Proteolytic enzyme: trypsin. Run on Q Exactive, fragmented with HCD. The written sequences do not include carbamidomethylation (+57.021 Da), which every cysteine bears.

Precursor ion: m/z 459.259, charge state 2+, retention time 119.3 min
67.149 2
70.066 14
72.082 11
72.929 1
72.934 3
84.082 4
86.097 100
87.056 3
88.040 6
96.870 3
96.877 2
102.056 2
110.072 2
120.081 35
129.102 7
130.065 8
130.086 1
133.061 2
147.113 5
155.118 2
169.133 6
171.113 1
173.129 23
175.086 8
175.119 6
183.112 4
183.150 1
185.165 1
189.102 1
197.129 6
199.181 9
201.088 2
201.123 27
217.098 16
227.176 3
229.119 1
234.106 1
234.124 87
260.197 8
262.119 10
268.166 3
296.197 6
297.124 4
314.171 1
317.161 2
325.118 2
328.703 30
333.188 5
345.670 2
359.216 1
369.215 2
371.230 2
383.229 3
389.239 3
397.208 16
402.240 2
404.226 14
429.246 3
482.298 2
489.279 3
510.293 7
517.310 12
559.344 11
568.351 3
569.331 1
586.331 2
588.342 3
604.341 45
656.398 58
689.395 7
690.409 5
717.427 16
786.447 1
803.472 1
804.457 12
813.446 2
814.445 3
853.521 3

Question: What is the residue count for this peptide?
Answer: It has 8 residues.

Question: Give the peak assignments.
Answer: {"147.11": "y1 +K", "260.20": "y2 +L", "389.24": "y3 +E", "559.34": "y5 +VA", "656.40": "y6 +P", "328.70": "y6 2+", "803.47": "y7 +F", "402.24": "y7 2+", "262.12": "b2 +NF", "129.10": "y1-H2O", "130.09": "y1-NH3", "371.23": "y3-H2O", "786.45": "y7-NH3", "87.06": "a1", "234.12": "a2", "169.13": "int PV-CO", "171.11": "int VA", "197.13": "int PV", "201.09": "int AE", "268.17": "int PVA", "314.17": "int AEL", "397.21": "int PVAE", "510.29": "int PVAEL", "70.07": "imm P", "72.08": "imm V", "84.08": "imm K-NH3", "86.10": "imm L/I", "102.06": "imm E", "120.08": "imm F"}

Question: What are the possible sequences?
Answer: NFPVAELK
Match probability: 0.99
Further peaks fit a co-eluting peptide: LSISLASAR/2 at m/z 459.27, with y1 175.12, b2 201.12, y3 333.19, y4 404.23, y5 517.31, y6 604.34, y7 717.43, y8 804.46